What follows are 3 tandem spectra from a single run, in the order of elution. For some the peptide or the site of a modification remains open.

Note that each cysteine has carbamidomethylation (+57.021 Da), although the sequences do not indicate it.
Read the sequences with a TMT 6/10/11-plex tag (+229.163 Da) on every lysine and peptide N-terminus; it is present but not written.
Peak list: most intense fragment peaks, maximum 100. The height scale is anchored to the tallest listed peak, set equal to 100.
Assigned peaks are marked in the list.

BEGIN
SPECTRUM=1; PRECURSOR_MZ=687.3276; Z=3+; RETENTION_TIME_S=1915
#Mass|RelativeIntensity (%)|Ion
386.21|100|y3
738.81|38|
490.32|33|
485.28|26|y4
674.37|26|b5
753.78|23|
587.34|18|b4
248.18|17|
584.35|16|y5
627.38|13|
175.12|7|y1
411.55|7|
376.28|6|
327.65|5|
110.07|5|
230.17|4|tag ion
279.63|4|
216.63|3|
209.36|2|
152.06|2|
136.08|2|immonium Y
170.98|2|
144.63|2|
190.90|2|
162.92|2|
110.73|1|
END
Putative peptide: AASQSTTDY(ph)NQVVPNR, more likely than not; AASQSTT(ph)DYNQVVPNR, less likely
The site of the modification is ambiguous.
Protein: Rho GTPase-activating protein 21 (ARHGAP21, Q5T5U3)

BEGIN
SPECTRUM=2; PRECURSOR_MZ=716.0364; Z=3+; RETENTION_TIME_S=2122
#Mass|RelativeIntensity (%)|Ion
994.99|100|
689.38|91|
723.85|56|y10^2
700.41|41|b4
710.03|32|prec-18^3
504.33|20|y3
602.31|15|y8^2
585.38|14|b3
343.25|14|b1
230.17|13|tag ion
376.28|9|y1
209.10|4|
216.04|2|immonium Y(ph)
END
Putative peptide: LIEDNEY(ph)TARQGAK, more likely than not; LIEDNEYT(ph)ARQGAK, less likely
The site of the modification is ambiguous.

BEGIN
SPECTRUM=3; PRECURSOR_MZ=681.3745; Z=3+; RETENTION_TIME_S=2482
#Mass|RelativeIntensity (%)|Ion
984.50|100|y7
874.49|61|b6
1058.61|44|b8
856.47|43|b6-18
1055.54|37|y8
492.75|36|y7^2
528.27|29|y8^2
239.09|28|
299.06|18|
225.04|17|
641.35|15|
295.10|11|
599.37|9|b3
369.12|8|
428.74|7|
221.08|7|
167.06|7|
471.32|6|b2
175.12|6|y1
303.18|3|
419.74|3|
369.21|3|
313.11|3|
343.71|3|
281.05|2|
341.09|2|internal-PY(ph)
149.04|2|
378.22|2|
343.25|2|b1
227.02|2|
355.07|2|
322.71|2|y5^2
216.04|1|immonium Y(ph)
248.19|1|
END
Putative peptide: LQQSSTIAPY(ph)VTLRR, almost certain
Share of listed intensity explained: 72% | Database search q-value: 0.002 | Protein: Pleckstrin homology domain-containing family A member 7 (PLEKHA7, Q6IQ23) | Residues whose order the peaks leave open: S4-T6, P9-Y10, V11-R14

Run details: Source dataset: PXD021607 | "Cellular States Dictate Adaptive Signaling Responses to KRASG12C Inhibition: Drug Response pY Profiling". Species of origin: Homo sapiens. The study asks how KRAS G12C mutant lung cancer cell lines adapt their signaling after short-term treatment with the covalent KRAS G12C inhibitor ARS-1620. Phosphotyrosine peptides from untreated and treated cell lines were enriched, TMT-multiplexed and profiled to compare signaling between epithelial and mesenchymal subtypes. Recorded for this sample: material: KRAS G12C lung cancer cell lines; genotype: KRAS G12C; extract: phosphotyrosine peptide enrichment (anti-pY-1000 and IMAC). Digestion of the proteins employed trypsin. The mass spectrometer was Q Exactive.